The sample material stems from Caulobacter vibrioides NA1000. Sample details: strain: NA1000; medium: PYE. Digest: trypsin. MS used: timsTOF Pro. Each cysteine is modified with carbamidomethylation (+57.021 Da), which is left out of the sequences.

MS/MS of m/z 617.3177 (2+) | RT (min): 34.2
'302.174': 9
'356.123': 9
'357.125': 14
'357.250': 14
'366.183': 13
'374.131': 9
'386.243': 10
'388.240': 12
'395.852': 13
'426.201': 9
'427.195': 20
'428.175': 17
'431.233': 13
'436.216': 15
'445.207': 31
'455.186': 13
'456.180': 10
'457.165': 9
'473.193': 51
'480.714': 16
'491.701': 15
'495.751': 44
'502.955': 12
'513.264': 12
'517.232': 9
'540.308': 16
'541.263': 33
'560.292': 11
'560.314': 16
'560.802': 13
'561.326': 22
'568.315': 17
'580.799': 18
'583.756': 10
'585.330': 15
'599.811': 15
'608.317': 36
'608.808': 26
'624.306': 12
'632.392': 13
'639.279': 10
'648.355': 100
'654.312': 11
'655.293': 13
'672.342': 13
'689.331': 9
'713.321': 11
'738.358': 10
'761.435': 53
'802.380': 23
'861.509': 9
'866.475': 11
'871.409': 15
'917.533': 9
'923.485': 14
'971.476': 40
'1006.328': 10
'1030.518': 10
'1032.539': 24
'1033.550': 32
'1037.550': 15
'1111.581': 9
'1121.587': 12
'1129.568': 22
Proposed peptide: NSDGVISLAETK (0.99)
PTMs: none | Formula: C51H88N14O21 | Calculated mass: 1232.6248 Da | Mass error: -3.2 ppm | Cleavages seen: 7 of 11 | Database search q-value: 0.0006 | Protein: TonB-dependent receptor (CCNA_03248, A0A0H3CB68) | Position in protein: 555-566 | Organism: Caulobacter vibrioides | Termini: one end was not made by the enzyme
Fragment ions: y5 at 561.33, y6 at 648.36, y7 at 761.44, y9 at 917.53, y10 at 1032.54, y11++ at 560.29, b4 at 374.13, b5 at 473.19, b4-H2O at 356.12, b5-H2O at 455.19, b5-NH3 at 456.18, b7-H2O at 655.29, p-H2O++ at 608.32, p-NH3++ at 608.81